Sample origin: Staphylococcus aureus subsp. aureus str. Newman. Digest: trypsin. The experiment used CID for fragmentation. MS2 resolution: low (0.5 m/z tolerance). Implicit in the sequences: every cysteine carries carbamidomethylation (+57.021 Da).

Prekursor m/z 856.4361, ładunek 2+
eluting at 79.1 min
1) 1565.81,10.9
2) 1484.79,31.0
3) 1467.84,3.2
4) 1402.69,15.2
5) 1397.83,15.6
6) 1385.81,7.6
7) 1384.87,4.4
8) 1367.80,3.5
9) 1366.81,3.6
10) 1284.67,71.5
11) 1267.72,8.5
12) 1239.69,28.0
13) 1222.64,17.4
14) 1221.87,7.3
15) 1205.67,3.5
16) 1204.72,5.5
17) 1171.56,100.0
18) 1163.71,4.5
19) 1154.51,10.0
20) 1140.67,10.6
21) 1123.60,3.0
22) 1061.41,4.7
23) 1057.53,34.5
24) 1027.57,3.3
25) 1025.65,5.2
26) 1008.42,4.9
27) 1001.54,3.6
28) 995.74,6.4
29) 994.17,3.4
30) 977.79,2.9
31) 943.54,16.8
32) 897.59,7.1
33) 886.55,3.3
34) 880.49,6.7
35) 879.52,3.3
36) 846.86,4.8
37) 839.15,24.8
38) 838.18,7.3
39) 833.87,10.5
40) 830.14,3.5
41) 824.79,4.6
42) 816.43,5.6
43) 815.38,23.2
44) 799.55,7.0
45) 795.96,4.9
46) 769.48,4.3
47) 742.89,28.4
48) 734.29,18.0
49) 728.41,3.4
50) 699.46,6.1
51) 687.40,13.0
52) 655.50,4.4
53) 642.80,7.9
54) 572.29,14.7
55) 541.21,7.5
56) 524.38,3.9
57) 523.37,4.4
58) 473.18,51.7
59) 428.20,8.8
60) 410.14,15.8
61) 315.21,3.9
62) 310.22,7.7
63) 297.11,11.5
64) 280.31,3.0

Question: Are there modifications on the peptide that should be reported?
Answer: No modification to report.

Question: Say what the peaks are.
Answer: 297.11 = b3-H2O; 310.22 = y2; 315.21 = b3; 410.14 = b4-H2O; 428.20 = b4; 473.18 = y3; 523.37 = b5-H2O; 572.29 = y4; 642.80 = y10++; 655.50 = b6; 687.40 = y5; 699.46 = y11++; 742.89 = y12++; 769.48 = b7; 799.55 = y13++; 815.38 = y6; 816.43 = y6 isotope; 879.52 = b8-H2O; 880.49 = b8-NH3; 897.59 = b8; 943.54 = y7; 1025.65 = b9; 1057.53 = y8; 1123.60 = b10-NH3; 1140.67 = b10; 1154.51 = y9-NH3; 1171.56 = y9; 1222.64 = b11-NH3; 1239.69 = b11; 1267.72 = y10-NH3; 1284.67 = y10; 1384.87 = b12-H2O; 1385.81 = b12-NH3; 1397.83 = y11; 1402.69 = b12; 1467.84 = y12-NH3; 1484.79 = y12; 1565.81 = b13

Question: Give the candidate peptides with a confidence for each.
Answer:
1) NISIINNQQDVYYK (very strong, 99%)

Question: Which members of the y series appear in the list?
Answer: y2, y3, y4, y5, y6, y7, y8, y9, y10, y11, y12 and y13.

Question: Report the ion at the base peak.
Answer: The ion y9 accounts for m/z 1171.56: the last 9 residues (NNQQDVYYK), charge 1+.

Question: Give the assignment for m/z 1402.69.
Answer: You are looking at b12 at m/z 1402.69, which corresponds to the first 12 residues (NISIINNQQDVY), charge 1+.